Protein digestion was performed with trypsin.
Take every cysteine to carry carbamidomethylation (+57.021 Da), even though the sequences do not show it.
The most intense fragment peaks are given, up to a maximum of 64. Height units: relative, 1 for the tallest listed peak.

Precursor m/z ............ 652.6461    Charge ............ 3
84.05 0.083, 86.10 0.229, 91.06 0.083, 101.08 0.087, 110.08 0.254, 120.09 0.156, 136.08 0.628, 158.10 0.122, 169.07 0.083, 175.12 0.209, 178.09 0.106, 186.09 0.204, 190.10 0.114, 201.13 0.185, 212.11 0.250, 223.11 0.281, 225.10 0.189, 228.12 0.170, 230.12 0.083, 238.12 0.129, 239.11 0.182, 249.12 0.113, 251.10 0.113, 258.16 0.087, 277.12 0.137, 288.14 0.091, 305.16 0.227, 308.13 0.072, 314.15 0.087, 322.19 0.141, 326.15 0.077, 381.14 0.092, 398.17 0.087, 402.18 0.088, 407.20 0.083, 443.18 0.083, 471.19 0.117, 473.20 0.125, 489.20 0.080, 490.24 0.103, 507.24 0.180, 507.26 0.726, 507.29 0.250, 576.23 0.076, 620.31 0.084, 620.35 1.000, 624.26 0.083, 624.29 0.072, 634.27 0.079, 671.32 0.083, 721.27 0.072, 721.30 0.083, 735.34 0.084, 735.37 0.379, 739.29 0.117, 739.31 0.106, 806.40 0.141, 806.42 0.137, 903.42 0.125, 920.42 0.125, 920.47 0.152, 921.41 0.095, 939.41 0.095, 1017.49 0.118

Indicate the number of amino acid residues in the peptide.
17 residues in total.

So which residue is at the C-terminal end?
R, that is, arginine.

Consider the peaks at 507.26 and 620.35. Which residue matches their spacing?
The gap amounts to 113.09; the matching residue is leucine or isoleucine (L/I) at residue mass 113.08.

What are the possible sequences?
#1 YSYTHSISPNADIGQFR (confidence 0.99)

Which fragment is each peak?
y1 +R = 175.12; y2 +F = 322.19; y4 +GQ = 507.26; y5 +I = 620.35; y6 +D = 735.37; y7 +A = 806.42; y8 +N = 920.47; y9 +P = 1017.49; b2 +YS = 251.10; b6 = 739.31; b8 +IS = 939.41; y1-NH3 = 158.10; y2-NH3 = 305.16; y4-NH3 = 490.24; y8-NH3 = 903.42; b5-H2O = 634.27; b6-H2O = 721.30; b8-H2O = 921.41; a2 = 223.11; int SI = 201.13; int TH = 239.11; int YTH = 402.18; int SYTH = 489.20

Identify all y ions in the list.
y1, y2, y4, y5, y6, y7, y8 and y9.

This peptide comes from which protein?
Flagellar hook protein FlgE (flgE, P50610, Helicobacter pylori), residues 362 to 378.

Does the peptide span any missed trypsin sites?
No site was missed.